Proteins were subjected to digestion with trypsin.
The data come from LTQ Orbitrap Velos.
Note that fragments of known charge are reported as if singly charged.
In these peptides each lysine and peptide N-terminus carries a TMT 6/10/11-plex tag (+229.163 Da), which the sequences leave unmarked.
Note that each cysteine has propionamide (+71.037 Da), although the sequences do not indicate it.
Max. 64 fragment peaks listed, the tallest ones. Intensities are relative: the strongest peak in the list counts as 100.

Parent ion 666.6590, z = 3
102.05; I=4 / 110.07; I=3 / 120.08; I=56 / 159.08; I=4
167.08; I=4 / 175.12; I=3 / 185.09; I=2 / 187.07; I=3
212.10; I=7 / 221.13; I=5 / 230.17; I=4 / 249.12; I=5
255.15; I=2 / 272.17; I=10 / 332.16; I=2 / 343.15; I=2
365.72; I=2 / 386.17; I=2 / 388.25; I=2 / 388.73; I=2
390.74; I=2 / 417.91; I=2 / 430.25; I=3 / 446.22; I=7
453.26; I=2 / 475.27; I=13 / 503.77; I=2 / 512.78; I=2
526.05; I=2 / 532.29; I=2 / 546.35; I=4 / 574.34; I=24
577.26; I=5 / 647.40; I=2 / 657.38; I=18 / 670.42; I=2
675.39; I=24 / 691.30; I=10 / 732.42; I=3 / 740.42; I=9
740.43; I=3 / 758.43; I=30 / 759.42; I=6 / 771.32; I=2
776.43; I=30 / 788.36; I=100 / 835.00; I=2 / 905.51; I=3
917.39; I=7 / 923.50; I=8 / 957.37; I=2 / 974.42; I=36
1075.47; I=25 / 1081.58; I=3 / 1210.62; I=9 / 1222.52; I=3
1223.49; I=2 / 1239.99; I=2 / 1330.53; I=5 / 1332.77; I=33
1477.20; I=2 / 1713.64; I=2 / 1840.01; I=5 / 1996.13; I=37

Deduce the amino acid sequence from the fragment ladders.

Neutral precursor mass: 1996.955 Da, from m/z 666.6590 at charge 3+.

The y series goes from the C-terminus, and its starting value is water plus a proton (19.018):
y1 175.12: +156.10 = R
y2 272.17: +97.05 = P
y3 446.22: +174.05 = C(+71.04)
y4 577.26: +131.04 = M
y5 691.30: +114.04 = N
y6 788.36: +97.06 = P
y7 917.39: +129.03 = E
y8 974.42: +57.03 = G
y9 1075.47: +101.05 = T
y10 1222.52: +147.05 = F
From the last y ion to the whole peptide (MH+): 775.44 = an unassigned stretch

Reading the b ions from the N-terminus, with a proton (1.007) as the start:
b? 475.27: +474.26 = a gap that may be A + C(+71.04), or M + N, after taking off the terminal +229.16 (this step gives no order)
b? 574.34: +99.07 = V
b? 675.39: +101.05 = T
b? 776.43: +101.04 = T
b? 923.50: +147.07 = F
b? 1081.58: +158.08 = a gap that may be A + S, or G + T (this step gives no order)
b? 1210.62: +129.04 = E

Together the steps give [gap 474.26]VTTFTGEPNMCPR, with each open stretch written as its mass.

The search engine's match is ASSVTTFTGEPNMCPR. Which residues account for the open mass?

- [+229.1629]-ASS: calculated 474.264, observed 474.26
Total: 1996.955 Da calculated, 1996.955 Da from the precursor.

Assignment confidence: almost certain, 99%
Ions assigned: 175.12 = y1, 272.17 = y2, 446.22 = y3, 577.26 = y4, 691.30 = y5, 788.36 = y6, 917.39 = y7, 974.42 = y8, 1075.47 = y9, 1222.52 = y10, 475.27 = b3, 574.34 = b4, 675.39 = b5, 776.43 = b6, 923.50 = b7, 1081.58 = b9, 1210.62 = b10, 255.15 = y2-NH3, 771.32 = y6-NH3, 386.17 = y6-NH3 2+, 657.38 = b5-H2O, 758.43 = b6-H2O, 905.51 = b7-H2O, 647.40 = a5, 159.08 = int(TG), 187.07 = int(GE), 212.10 = int(PN), 221.13 = int(TF-CO), 249.12 = int(TF), 343.15 = int(PNM), 102.05 = Imm-E, 120.08 = Imm-F, 230.17 = whole tag